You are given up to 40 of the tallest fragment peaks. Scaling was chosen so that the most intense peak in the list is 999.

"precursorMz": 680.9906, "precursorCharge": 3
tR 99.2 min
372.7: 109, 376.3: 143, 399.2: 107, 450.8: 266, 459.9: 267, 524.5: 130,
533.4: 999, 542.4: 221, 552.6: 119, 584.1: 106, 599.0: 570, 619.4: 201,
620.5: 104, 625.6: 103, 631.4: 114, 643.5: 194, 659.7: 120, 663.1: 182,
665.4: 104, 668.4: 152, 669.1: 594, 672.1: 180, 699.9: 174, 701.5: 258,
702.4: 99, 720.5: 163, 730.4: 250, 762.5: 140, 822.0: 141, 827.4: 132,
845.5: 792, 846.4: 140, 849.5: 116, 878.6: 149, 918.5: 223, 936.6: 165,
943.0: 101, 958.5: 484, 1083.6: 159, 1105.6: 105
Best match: (+229.16)-TDASSASSFLDSDELE(-18.01)R [75%]; other [25%]
Observed mass: 2039.950 Da
Peaks accounted for: 399.2 (y3), 643.5 (y5), 730.4 (y6), 845.5 (y7), 958.5 (y8), 1105.6 (y9), 762.5 (b6), 849.5 (b7), 936.6 (b8), 1083.6 (b9), 542.4 (b9^2+), 599.0 (b10^2+), 699.9 (b12^2+), 822.0 (b14^2+), 878.6 (b15^2+), 827.4 (y7-18), 631.4 (y11-18^2+), 918.5 (b8-18), 459.9 (b8-18^2+), 533.4 (b9-18^2+), 846.4 (y7 isotope)

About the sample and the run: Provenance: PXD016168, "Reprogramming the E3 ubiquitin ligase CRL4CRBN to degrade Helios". Sample: Homo sapiens. Experimental condition: run type: fraction series; strain: Jurkat; material: cells; health: T-cell acute lymphoblastic leukemia cell line; time: 4 hours; tmt channels: vehicle (DMSO) x3, ALV1 1 µM, ALV2 1 µM; fraction: 20. Peptides were produced with trypsin as the protease. Acquisition details: instrument Orbitrap Fusion Lumos, fragmentation CID. The fragment scans are low resolution (about ±0.5 m/z).